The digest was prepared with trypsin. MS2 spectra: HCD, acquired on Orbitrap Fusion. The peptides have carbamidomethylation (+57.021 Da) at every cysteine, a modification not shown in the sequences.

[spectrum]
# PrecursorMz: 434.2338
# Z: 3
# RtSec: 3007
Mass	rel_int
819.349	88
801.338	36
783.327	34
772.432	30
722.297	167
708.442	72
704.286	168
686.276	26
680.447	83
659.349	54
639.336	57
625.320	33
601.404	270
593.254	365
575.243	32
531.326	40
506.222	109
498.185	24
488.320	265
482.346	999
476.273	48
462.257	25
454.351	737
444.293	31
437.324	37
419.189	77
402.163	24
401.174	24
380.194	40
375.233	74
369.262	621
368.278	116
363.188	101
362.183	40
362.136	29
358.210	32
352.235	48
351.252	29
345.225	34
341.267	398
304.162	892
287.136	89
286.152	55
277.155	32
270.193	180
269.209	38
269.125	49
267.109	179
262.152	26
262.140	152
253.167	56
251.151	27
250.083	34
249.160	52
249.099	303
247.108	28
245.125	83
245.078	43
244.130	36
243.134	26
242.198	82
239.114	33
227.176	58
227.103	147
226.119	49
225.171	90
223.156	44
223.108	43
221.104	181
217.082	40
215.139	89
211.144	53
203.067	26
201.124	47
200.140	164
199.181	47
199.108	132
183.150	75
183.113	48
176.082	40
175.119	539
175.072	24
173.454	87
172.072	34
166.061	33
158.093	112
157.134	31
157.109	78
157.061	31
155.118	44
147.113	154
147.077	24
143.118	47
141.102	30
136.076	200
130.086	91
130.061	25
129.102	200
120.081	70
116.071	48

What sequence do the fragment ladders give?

For the precursor at m/z 434.2338 in charge state 3+, the neutral mass is 1299.680 Da.

Here is the y series, read from the C-terminus and starting from water plus a proton (19.018):
y1 175.119: +156.101 = R
y2 304.162: +129.043 = E
y3 419.189: +115.027 = D
y4 506.222: +87.033 = S
y5 593.254: +87.032 = S
y6 722.297: +129.043 = E
y7 819.349: +97.052 = P
From the final y ion to the whole peptide (MH+): 481.34 = an open gap

The b-ion series, read from the N-terminus, with a start of 1.007 (one proton):
b2 270.193: +269.186 = a gap (could be L/I + R, in either order)
b3 369.262: +99.069 = V
b4 482.346: +113.084 = L/I
b6 708.442: +226.096 = a gap (could be E + P, in either order)

Combined: [gap 269.186]VLPESSDER. These steps give only the mass of each gap. Read L as L or I.

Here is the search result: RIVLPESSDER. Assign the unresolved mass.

RI accounts for the 269.186 gap (calc. 269.185).
Calculated mass 1299.678 Da; observed 1299.680 Da.

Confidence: 99%
Explained peaks: int(SS-CO) (147.077) | int(SS-H2O) (157.061) | y1-H2O (157.109) | y1-NH3 (158.093) | int(SS) (175.072) | y1 (175.119) | int(LP-CO) (183.150) | int(PE-CO) (199.108) | int(SD) (203.067) | int(LP) (211.144) | int(ES) (217.082) | int(PE) (227.103) | a2 (242.198) | int(DE) (245.078) | b2-NH3 (253.167) | b2 (270.193) | y2-H2O (286.152) | y2-NH3 (287.136) | y2 (304.162) | a3 (341.267) | b3-H2O (351.252) | b3-NH3 (352.235) | b3 (369.262) | y3-H2O (401.174) | y3-NH3 (402.163) | y3 (419.189) | a4 (454.351) | b4 (482.346) | y4 (506.222) | y5-H2O (575.243) | y5 (593.254) | a6 (680.447) | y6-H2O (704.286) | b6 (708.442) | y6 (722.297) | y7-H2O (801.338) | y7 (819.349)